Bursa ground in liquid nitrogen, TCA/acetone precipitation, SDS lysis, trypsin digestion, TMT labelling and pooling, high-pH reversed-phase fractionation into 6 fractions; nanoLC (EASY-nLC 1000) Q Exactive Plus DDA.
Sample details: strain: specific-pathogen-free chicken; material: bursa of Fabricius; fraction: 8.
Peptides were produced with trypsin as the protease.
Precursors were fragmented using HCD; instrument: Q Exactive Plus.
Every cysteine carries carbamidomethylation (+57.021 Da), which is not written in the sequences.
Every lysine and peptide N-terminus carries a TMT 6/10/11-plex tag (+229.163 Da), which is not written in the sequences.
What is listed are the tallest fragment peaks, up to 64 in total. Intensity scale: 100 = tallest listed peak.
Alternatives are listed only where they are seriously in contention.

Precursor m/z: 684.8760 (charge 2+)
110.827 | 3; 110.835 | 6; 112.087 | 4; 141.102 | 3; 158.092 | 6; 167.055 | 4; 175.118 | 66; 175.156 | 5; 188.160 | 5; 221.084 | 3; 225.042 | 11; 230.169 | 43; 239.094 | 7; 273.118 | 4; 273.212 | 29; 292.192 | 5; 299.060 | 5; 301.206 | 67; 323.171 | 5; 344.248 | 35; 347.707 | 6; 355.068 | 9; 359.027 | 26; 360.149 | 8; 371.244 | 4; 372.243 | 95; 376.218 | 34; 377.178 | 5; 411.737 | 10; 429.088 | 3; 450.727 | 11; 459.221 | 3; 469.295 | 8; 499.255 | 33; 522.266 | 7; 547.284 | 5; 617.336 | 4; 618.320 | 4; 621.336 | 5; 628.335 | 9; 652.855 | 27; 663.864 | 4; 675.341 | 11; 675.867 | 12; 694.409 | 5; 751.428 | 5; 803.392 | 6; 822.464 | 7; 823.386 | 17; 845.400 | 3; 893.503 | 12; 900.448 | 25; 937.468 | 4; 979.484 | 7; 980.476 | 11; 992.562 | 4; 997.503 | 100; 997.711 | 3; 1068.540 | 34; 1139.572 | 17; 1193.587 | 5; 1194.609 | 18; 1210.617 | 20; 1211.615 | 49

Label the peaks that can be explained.
y1	175.118
y3	377.178
y5	547.284
y6	618.320
y7	675.341
y8	803.392
y9	900.448
y9++	450.727
y10	997.503
y10++	499.255
y11	1068.540
b1	301.206
b2	372.243
b3	469.295
b5	694.409
b6	751.428
b7	822.464
b8	893.503
b9	992.562
y1-NH3	158.092
y2-NH3	273.118
y3-NH3	360.149
y4-NH3	459.221
y10-H2O	979.484
y10-NH3	980.476
a1	273.212
a2	344.248
parent-H2O++	675.867
internal-PPQ	323.171
internal-PPQGAA	522.266
Imm-R-NH3	112.087
whole tag	230.169

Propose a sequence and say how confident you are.
AAPPQGAAVSDR - 99%

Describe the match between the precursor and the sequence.
The calculated m/z equals 684.8753; accordingly, the error equals +1.0 ppm.

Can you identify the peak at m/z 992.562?
m/z 992.562 corresponds to b9, i.e. the first 9 residues (AAPPQGAAV), charge 1+.

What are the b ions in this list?
b1, b2, b3, b5, b6, b7, b8 and b9.